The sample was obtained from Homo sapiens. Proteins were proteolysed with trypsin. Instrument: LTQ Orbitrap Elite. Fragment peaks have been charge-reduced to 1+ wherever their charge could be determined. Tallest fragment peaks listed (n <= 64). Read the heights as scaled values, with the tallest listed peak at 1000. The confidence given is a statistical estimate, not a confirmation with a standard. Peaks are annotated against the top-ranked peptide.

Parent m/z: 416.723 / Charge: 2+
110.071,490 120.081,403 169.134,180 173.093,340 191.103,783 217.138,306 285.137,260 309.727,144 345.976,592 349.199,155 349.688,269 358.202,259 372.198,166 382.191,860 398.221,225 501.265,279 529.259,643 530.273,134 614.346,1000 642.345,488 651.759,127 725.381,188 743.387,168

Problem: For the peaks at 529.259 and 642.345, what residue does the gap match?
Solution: Here the gap is 113.086, a match for leucine or isoleucine (L/I) with its residue mass of 113.084.

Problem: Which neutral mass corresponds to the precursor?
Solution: The m/z less the proton mass (1.00728), all multiplied by 2, is 831.431 Da.

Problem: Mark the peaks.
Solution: 191.103 = y2 | 382.191 = b3 | 529.259 = b4 | 642.345 = b5 | 743.387 = b6 | 372.198 = b6++ | 173.093 = y2-H2O | 725.381 = b6-H2O | 217.138 = a2 | 501.265 = a4 | 614.346 = a5 | 285.137 = internal HF | 398.221 = internal LHF | 110.071 = imm H | 120.081 = imm F

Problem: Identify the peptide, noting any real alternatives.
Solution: MLHFLTA, probable